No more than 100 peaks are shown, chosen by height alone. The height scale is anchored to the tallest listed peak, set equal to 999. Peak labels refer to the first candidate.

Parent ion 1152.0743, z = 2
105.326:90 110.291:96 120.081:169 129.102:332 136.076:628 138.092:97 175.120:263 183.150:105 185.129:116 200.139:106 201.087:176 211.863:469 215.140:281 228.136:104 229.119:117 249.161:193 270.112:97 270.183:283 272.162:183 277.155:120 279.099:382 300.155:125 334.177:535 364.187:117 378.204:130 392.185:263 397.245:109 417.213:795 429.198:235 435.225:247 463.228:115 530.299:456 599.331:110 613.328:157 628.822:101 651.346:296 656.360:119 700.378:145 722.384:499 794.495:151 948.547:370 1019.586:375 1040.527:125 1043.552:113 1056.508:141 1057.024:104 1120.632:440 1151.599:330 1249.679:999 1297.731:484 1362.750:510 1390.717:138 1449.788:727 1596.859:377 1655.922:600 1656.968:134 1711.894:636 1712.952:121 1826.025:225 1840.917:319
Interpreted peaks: y1 +R = 175.120 | y5 = 651.346 | y6 +A = 722.384 | y8 +II = 948.547 | y9 +A = 1019.586 | y10 +T = 1120.632 | y11 +E = 1249.679 | y12 +I = 1362.750 | y13 +S = 1449.788 | y14 +F = 1596.859 | y15 +D = 1711.894 | y16 +E = 1840.917 | b2 +YD = 279.099 | b3 +L = 392.185 | b4 +A = 463.228 | a3 = 364.187 | a4 = 435.225 | int(LA) = 185.129 | int(AE) = 201.087 | int(DL) = 229.119 | int(LY-CO) = 249.161 | int(LY) = 277.155 | int(DLA) = 300.155 | int(DLAE) = 429.198 | Imm-F = 120.081 | Imm-Y = 136.076
Top candidate: YDLAEDFSIETAIIAGE[+14.0157]LYR 85%; something else 15%
Molecular formula: C105H159N23O35 | Calculated monoisotopic mass: 2302.1369 Da | Error: -1.2 ppm | Intensity explained: 54% | Bonds covered: 14 of 19 | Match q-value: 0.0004 | From protein: General stress protein 16U (yceD, P80875) | Location: 144-163 | Organism: Bacillus subtilis | Observed mass: 2302.134 Da

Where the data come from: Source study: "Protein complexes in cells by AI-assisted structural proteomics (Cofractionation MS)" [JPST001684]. The sample was sourced from Bacillus subtilis subsp. subtilis str. 168. Sample details: strain: 168. The digestion used trypsin. The experiment used Q Exactive as its mass spectrometer.